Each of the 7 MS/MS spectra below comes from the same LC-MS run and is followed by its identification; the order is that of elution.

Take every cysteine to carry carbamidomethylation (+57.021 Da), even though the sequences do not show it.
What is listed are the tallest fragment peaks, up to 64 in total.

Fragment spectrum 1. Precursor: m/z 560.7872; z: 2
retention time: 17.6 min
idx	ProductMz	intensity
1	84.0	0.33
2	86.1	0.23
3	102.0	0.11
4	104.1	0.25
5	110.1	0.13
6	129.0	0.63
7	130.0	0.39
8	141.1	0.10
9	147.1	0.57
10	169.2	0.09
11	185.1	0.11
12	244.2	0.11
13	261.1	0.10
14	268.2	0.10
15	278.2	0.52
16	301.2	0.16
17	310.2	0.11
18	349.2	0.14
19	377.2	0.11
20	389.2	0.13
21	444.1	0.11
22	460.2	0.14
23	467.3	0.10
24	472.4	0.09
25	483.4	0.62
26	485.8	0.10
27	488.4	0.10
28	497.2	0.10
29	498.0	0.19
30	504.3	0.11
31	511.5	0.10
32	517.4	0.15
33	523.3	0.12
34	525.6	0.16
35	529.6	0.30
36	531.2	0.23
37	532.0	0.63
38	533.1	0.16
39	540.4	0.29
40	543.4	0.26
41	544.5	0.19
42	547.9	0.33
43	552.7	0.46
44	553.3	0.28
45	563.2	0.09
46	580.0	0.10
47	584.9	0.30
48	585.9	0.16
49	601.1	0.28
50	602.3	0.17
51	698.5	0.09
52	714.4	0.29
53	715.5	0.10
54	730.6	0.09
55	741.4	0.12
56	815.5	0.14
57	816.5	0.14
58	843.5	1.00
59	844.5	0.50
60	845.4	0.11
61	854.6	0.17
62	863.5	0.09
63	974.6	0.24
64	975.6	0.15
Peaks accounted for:
- 86.1: immonium L/I
- 104.1: immonium M
- 129.0: y1-H2O
- 147.1: y1
- 261.1: y2-NH3 or y4(2+)
- 278.2: y2
- 389.2: y3-H2O
- 472.4: b4
- 511.5: y8(2+)
- 552.7: parent-NH3(2+)
- 714.4: b6
- 715.5: b6 13C
- 843.5: b7
- 844.5: b7 13C
- 974.6: b8
- 975.6: b8 13C
Sequence: VTRDELEMK (0.85)

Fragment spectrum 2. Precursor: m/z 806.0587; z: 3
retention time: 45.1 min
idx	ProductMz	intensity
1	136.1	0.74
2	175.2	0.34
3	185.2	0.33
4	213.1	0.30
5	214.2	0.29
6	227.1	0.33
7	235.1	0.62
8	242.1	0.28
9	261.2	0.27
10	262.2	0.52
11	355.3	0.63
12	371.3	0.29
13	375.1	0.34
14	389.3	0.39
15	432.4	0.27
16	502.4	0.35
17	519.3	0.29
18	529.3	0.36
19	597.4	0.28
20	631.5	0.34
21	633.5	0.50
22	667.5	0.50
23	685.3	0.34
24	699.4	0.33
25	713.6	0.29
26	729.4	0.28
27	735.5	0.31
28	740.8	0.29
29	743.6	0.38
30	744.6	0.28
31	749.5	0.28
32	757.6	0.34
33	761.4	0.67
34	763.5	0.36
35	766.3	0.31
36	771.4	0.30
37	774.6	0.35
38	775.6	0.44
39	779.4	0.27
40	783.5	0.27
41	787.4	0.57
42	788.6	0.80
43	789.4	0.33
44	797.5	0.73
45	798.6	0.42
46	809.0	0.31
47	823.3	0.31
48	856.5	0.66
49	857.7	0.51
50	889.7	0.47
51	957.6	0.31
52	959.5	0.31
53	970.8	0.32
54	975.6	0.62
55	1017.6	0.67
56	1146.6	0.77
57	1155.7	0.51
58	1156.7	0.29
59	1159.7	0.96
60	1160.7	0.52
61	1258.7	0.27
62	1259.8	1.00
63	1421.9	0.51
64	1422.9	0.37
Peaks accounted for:
- 136.1: immonium Y
- 235.1: b2
- 261.2: y2
- 371.3: y3-H2O
- 389.3: y3
- 502.4: y4
- 856.5: y7
- 957.6: y8
- 1159.7: y10
- 1160.7: y10 13C
- 1258.7: y11
- 1421.9: y12
- 1422.9: y12 13C
Sequence: M(ox)SGSVETSSIYVSDTPEQIKNK (0.90)

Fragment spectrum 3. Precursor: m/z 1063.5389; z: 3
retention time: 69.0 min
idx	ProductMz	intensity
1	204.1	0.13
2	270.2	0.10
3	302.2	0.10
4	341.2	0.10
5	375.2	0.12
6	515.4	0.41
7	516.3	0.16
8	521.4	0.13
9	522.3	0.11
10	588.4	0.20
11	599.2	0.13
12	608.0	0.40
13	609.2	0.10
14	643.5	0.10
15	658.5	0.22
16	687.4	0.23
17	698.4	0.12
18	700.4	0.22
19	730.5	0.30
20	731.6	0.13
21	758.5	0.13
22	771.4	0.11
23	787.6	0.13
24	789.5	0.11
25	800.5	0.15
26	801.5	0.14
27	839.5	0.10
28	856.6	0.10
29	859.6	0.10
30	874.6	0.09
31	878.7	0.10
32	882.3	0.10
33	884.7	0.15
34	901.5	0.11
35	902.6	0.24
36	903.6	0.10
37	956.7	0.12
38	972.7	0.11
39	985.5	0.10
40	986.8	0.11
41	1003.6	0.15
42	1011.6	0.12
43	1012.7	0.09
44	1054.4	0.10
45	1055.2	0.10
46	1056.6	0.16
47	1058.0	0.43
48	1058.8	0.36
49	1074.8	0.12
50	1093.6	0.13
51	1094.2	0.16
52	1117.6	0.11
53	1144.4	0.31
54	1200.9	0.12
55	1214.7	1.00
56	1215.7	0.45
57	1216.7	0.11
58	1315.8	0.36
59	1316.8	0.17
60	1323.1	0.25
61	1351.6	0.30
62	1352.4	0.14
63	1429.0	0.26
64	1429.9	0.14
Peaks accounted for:
- 204.1: y2
- 270.2: b3-H2O
- 302.2: y3-NH3
- 515.4: y5
- 516.3: y5 13C
- 608.0: y12(2+)
- 643.5: y6
- 658.5: y13(2+)
- 730.5: y7
- 731.6: y7 13C
- 758.5: b16-H2O(2+)
- 789.5: b8
- 874.6: a9
- 882.3: y27(3+)
- 884.7: b9-H2O or y9-H2O
- 901.5: y28(3+)
- 902.6: y9 or b9
- 985.5: b10-H2O or y10-H2O
- 1003.6: y10 or b10
- 1056.6: b11-H2O
- 1074.8: b11
- 1093.6: y23(2+) or b23(2+)
- 1117.6: y11
- 1144.4: y24(2+) or b24(2+)
- 1200.9: y25(2+)
- 1214.7: y12
- 1215.7: y12 13C
- 1315.8: y13
- 1316.8: y13 13C
- 1351.6: y28(2+)
- 1429.0: y14
- 1429.9: y14 13C
Sequence: LSSAEGPFLTAPSSSTGAVLTPNTGDSKPVDGK (0.90)

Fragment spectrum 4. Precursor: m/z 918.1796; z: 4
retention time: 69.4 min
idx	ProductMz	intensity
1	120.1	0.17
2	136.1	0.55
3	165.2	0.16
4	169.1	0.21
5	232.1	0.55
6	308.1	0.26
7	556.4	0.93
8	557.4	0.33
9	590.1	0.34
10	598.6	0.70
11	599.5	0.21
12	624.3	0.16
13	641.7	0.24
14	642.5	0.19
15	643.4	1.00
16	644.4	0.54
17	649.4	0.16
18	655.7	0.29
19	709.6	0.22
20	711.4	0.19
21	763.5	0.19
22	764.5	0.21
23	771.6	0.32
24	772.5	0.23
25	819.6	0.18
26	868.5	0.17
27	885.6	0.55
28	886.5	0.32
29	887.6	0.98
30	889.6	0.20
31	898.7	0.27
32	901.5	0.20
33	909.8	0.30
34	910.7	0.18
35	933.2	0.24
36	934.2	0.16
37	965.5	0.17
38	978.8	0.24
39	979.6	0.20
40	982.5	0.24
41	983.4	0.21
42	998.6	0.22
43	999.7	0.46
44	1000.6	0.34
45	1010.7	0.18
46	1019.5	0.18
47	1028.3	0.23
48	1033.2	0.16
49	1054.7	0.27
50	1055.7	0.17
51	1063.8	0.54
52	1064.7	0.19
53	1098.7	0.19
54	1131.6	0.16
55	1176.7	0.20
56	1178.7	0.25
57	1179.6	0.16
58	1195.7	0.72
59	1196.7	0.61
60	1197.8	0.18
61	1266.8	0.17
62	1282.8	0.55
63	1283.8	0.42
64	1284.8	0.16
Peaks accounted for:
- 120.1: immonium F
- 136.1: immonium Y
- 232.1: y2
- 308.1: b2
- 556.4: y6
- 557.4: y6 13C
- 598.6: y12(2+)
- 643.4: y7
- 644.4: y7 13C
- 649.4: b6-H2O
- 771.6: y8
- 868.5: y9-NH3
- 885.6: y9
- 886.5: y9 13C
- 898.7: b16(2+)
- 978.8: b17(2+)
- 982.5: y10-NH3
- 999.7: y10
- 1000.6: y10 13C
- 1028.3: b18(2+)
- 1054.7: b19-H2O(2+)
- 1063.8: b19(2+)
- 1098.7: y11
- 1131.6: b10-NH3
- 1178.7: y12-NH3
- 1179.6: y12-NH3 13C
- 1195.7: y12
- 1196.7: y12 13C
- 1282.8: y13
- 1283.8: y13 13C
Sequence: FCSGNTLPDRLNDGTM(ox)CVAYVSPVNNQSPAGVGR (0.90)

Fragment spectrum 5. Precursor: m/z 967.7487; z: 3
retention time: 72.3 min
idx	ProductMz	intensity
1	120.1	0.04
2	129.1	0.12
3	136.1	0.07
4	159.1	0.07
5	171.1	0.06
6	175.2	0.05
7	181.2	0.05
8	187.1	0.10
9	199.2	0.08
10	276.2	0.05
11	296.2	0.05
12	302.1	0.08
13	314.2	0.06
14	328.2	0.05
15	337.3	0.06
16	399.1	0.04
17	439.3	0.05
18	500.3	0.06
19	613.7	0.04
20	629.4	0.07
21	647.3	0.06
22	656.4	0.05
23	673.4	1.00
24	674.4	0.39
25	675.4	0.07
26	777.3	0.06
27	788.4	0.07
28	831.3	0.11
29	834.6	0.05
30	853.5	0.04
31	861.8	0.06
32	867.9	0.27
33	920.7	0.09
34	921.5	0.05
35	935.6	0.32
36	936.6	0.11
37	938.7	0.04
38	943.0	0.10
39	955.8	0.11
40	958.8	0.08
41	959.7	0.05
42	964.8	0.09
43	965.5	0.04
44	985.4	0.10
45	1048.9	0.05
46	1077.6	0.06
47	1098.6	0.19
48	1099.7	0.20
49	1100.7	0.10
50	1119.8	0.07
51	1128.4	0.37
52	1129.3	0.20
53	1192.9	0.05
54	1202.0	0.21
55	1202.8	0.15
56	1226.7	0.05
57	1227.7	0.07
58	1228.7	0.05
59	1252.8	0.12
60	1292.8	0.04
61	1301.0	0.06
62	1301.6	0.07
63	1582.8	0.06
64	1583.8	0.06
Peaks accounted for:
- 120.1: immonium F
- 136.1: immonium Y
- 159.1: a2
- 175.2: y1
- 187.1: b2
- 276.2: y2
- 302.1: b3
- 337.3: y5(2+)
- 399.1: b4
- 439.3: y3
- 500.3: b5
- 629.4: b6-H2O
- 647.3: b6
- 656.4: y5-NH3
- 673.4: y5
- 674.4: y5 13C
- 788.4: y6
- 834.6: y12(2+)
- 867.9: y21(3+)
- 920.7: y14(2+)
- 935.6: y7
- 936.6: y7 13C
- 943.0: y23-H2O(3+)
- 985.4: y15(2+)
- 1098.6: y8
- 1099.7: y17(2+)
- 1128.4: y18(2+)
- 1202.0: y19(2+)
- 1226.7: y9
Sequence: GEDPTFGTQEGDDYYKYFDPHYTR (0.99)

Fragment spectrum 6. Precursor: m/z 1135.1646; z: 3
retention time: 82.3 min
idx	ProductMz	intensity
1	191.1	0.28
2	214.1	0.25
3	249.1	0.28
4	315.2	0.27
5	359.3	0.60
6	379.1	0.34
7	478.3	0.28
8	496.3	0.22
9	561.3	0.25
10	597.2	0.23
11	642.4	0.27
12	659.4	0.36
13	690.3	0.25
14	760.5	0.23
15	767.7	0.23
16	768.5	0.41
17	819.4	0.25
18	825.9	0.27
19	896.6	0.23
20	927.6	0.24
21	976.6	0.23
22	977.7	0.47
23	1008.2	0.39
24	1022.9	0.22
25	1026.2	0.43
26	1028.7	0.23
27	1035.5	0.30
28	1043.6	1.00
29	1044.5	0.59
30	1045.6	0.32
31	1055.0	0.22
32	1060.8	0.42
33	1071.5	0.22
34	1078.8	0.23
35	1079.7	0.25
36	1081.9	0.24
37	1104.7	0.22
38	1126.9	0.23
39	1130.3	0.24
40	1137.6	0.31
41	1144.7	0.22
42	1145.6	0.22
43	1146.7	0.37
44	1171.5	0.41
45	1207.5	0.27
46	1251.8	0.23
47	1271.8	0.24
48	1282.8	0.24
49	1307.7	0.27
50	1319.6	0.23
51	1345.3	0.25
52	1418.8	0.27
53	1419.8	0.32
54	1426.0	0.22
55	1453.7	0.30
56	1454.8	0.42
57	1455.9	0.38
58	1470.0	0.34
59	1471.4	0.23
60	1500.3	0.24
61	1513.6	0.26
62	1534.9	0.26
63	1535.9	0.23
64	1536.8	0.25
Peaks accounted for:
- 191.1: a2
- 379.1: b3
- 561.3: y4
- 760.5: y7
- 1008.2: y19(2+)
- 1043.6: y20(2+) or y10
- 1144.7: y11
- 1171.5: y23(2+)
- 1426.0: y27(2+)
- 1470.0: y28(2+)
- 1513.6: y29(2+)
- 1534.9: y15
- 1535.9: y15 13C
Sequence: M(ox)ACSSYFEAALAAYSETPGVHTPGEAGAPCER (0.90)

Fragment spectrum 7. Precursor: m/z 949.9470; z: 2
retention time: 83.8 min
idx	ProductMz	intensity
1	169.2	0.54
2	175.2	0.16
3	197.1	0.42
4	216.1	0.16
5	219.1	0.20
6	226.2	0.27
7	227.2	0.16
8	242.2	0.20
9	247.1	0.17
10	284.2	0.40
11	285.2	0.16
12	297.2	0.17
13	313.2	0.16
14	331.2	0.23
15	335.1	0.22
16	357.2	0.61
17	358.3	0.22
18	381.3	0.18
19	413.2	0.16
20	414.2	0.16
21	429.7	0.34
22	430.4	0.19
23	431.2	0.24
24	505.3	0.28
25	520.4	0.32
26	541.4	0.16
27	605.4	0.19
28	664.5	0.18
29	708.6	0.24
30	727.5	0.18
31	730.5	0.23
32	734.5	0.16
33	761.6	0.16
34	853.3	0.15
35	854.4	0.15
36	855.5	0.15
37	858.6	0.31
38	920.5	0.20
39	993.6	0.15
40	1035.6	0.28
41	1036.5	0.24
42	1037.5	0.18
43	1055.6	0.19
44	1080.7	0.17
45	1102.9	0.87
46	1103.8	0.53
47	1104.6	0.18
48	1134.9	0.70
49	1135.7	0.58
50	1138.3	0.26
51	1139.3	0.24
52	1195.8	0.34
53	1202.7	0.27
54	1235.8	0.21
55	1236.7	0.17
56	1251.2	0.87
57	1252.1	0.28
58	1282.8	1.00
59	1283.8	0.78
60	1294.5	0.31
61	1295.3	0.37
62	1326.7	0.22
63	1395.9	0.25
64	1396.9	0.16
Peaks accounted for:
- 219.1: a2
- 242.2: y2-H2O
- 247.1: b2
- 357.2: y3
- 358.3: y3 13C
- 431.2: b4-H2O
- 520.4: y4
- 664.5: b6
- 734.5: y6
- 920.5: y7
- 1035.6: y8
- 1036.5: y8 13C
- 1134.9: y9
- 1235.8: y10
- 1236.7: y10 13C
Sequence: DMTTSQTVDWDVYPLK (0.90)

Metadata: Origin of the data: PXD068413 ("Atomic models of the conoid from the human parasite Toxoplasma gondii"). Source species: Toxoplasma gondii. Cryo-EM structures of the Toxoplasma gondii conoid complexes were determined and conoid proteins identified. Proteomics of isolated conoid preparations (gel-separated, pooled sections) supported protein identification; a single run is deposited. The enzyme used for digestion was trypsin. Spectra were acquired on Orbitrap Eclipse. The fragment scans are low resolution (about ±0.5 m/z).